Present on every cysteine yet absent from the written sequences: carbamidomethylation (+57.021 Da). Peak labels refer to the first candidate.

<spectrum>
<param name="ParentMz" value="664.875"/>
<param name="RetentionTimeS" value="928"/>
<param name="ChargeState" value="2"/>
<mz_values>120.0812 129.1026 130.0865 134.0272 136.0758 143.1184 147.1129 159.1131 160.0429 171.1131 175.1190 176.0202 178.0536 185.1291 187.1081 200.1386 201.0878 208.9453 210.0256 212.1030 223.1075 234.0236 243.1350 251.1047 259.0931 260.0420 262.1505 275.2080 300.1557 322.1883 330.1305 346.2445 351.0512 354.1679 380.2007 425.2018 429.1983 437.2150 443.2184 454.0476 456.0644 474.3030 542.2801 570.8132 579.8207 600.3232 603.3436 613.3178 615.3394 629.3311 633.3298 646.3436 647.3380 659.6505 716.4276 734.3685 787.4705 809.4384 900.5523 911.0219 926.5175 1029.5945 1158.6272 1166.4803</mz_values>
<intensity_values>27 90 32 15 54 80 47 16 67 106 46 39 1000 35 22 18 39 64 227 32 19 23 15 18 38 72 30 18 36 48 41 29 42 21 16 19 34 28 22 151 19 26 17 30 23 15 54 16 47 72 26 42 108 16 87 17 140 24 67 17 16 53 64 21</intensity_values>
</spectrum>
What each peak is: 129.1026: y1-H2O, 130.0865: y1-NH3, 143.1184: a2, 147.1129: y1, 171.1131: b2, 275.2080: y2, 300.1557: b3, 330.1305: int(AEE), 346.2445: y3, 429.1983: b4, 474.3030: y4, 542.2801: b5, 570.8132: y10-H2O^2, 579.8207: y10^2, 603.3436: y5, 613.3178: b6, 615.3394: y11^2, 716.4276: y6, 787.4705: y7, 900.5523: y8, 1029.5945: y9, 1158.6272: y10
Assignment: VAEELALEQAKK (very strong, 99%)
Matched intensity: 30%; Backbone bonds with an ion: 11 of 11; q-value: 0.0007; Protein: MICOS complex subunit Mic19 (Chchd3, Q9CRB9); Residues: 66-77; Taxon: Mus musculus

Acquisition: Sample: Mus musculus. The study examines how Bclaf1 drives pathological cardiac hypertrophy and heart failure with reduced ejection fraction in mice, acting with the splicing factor Srsf2 on Hand2 pre-mRNA splicing. The two mass spectrometry runs are in-gel digests of stained protein bands, likely from a pull-down used to identify Bclaf1 interaction partners. Sample details: extract: gel band, in-gel tryptic digest. Protein cleavage by trypsin. Instrument and fragmentation method: Q Exactive, HCD.